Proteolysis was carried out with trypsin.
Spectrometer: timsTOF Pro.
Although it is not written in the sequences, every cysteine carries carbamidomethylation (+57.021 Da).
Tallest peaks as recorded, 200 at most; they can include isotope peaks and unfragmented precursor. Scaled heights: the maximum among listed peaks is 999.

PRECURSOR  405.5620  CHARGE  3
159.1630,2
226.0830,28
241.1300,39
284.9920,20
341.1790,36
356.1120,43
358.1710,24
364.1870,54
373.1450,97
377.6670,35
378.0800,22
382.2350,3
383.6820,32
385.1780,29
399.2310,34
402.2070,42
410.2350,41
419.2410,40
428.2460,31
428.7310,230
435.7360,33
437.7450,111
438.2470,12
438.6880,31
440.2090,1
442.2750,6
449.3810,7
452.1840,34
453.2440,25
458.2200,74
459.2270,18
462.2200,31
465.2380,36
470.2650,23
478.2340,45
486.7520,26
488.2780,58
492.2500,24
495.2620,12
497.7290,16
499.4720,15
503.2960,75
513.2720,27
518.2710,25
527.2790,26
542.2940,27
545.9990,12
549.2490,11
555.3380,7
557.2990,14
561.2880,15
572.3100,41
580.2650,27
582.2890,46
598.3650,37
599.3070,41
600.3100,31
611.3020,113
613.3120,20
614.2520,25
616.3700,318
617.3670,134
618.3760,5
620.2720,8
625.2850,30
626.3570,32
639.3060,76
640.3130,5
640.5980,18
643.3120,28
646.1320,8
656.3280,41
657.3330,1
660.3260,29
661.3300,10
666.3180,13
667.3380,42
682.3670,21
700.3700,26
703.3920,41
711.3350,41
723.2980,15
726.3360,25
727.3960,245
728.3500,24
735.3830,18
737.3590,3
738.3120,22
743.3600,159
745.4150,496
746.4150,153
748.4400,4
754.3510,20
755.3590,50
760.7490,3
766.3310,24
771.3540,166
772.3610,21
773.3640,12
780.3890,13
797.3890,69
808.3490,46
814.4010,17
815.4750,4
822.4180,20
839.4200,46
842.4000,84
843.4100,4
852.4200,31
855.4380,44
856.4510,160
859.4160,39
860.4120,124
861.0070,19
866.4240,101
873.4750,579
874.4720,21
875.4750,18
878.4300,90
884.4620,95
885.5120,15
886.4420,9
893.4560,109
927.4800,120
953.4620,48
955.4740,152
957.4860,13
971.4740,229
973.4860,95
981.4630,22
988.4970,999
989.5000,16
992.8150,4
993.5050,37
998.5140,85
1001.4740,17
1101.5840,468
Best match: ILDQELREAK, 0.99
Mods: none
Molecular formula: C52H91N15O18
Calculated mass: 1213.6667 Da
Precursor error: -2.0 ppm
Observed mass: 1213.664 Da
Residues the ladder does not order: R7-K10
Ion assignments: internal ELR at 399.2310; y7-H2O²⁺ at 428.2460; y7-NH3²⁺ at 428.7310; b4 at 470.2650; y4 at 503.2960; y9-H2O²⁺ at 542.2940; y5-H2O at 598.3650; b5 at 599.3070; b5 13C at 600.3100; y5 at 616.3700; y6-H2O at 727.3960; y6 at 745.4150; y6 13C at 746.4150; y7-NH3 at 856.4510; y7 at 873.4750; y7 13C at 874.4720; y7 13C2 at 875.4750; y8-NH3 at 971.4740; y8 at 988.4970; y8 13C at 989.5000; y9 at 1101.5840